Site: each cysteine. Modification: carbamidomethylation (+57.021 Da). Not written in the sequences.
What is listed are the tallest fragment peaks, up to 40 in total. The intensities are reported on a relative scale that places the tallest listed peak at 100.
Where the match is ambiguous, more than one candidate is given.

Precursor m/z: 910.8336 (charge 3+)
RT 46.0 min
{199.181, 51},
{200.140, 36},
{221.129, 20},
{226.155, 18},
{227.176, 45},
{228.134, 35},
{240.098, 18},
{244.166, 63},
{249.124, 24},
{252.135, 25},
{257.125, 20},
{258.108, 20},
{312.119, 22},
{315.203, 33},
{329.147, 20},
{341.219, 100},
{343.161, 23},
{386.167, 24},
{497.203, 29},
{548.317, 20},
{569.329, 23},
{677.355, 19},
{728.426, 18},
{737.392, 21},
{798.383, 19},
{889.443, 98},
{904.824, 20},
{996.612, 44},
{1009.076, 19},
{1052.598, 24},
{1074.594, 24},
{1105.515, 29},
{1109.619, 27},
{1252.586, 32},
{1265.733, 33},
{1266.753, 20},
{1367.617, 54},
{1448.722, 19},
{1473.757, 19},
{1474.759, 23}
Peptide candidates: {"QEAGQISPNRPTSVPTAPALSSIIAPK": 0.90}
Modifications: none | Chemical formula: C119H200N34O39 | Calculated monoisotopic mass: 2729.4712 Da | Precursor error: +2.8 ppm | Backbone bonds with an ion: 8 of 26 | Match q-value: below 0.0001 | Protein match: TOM1-like protein 1 (Tom1l1, Q923U0) | Protein positions: 164-190
Labelled peaks: 226.155 y2-H2O | 240.098 b2-H2O | 244.166 y2 | 257.125 int AGQ | 258.108 b2 | 312.119 b3-NH3 | 315.203 y3 | 329.147 b3 | 386.167 b4 | 497.203 b5-NH3 | 904.824 parent-H2O^3+ | 996.612 y10 | 1009.076 y20^2+ | 1052.598 y21^2+ | 1448.722 b14-NH3
Probable co-eluting peptide: LINIDFTDPDESKWK, charge 2, m/z 910.96; its peaks: 227.176 b2 | 341.219 b3 | 548.317 y4 | 569.329 b5 | 889.443 y7 | 1105.515 y9 | 1252.586 y10 | 1367.617 y11

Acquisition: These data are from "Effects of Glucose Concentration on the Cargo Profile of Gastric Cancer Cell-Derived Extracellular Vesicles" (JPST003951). Sample source (organism): Mus musculus. Recorded for this sample: strain: GAN-KP gastric cancer cells; material: extracellular vesicles from conditioned medium. For digestion, trypsin was used. Measured on Q Exactive.